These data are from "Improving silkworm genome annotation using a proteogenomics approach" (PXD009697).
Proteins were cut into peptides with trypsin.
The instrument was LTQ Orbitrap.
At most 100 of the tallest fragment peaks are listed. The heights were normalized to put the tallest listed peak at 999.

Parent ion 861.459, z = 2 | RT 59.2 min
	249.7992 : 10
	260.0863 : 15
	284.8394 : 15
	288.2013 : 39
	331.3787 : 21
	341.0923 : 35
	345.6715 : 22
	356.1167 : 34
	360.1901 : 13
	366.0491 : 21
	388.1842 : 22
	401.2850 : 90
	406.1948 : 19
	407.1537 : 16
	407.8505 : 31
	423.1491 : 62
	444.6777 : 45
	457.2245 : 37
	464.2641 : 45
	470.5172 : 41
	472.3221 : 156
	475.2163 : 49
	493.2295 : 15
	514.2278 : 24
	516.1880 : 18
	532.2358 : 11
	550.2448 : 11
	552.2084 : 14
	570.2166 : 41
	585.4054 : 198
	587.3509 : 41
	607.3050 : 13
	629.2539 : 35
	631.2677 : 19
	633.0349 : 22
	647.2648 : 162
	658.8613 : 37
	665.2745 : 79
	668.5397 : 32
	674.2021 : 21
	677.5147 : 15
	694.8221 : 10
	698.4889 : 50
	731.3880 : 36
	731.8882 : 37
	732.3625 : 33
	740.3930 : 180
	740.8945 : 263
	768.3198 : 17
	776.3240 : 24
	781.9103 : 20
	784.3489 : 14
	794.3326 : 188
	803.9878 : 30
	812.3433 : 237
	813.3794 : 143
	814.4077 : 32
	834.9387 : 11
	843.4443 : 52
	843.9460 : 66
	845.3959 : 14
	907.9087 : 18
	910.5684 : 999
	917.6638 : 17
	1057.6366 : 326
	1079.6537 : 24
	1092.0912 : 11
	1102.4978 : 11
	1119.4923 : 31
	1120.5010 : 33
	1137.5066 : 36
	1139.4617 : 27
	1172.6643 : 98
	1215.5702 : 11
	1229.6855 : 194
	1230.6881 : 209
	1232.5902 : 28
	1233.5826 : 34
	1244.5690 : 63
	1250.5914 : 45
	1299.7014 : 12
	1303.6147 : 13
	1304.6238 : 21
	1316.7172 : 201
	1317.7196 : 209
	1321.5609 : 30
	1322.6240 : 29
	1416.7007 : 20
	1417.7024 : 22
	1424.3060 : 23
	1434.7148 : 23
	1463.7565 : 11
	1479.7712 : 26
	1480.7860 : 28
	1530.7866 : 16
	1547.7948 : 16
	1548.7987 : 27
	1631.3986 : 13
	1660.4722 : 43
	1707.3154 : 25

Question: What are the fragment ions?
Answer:
260.09  internal-SGD
288.20  y2
388.18  b3-H2O
401.29  y3
406.19  b3
407.15  internal-SGDF
423.15  internal-YSGD
472.32  y4
475.22  b4-H2O
493.23  b4
532.24  b5-H2O
550.24  b5
585.41  y5
647.26  b6-H2O
658.86  y12++
665.27  b6
698.49  y6
731.39  y13-H2O++
731.89  y13-H2O++ isotope
740.39  y13++
740.89  y13++ isotope
784.35  a7
794.33  b7-H2O
812.34  b7
910.57  y8
1057.64  y9
1119.49  b10-H2O
1120.50  b10-H2O isotope
1137.51  b10
1172.66  y10
1229.69  y11
1230.69  y11 isotope
1250.59  b11
1303.61  b12-H2O
1316.72  y12
1317.72  y12 isotope
1416.70  b13-H2O
1417.70  b13-H2O isotope
1434.71  b13
1479.77  y13
1480.79  y13 isotope
1547.79  b14
1548.80  b14 isotope

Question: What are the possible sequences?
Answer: Q[+0.9840]LYSGDFPDILALLR
Reliability: confident, 99%
Next best: -

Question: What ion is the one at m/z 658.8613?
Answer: You are looking at y12++ at m/z 658.8613, which corresponds to the last 12 residues (SGDFPDILALLR), charge 2+.

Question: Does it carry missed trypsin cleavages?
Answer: No.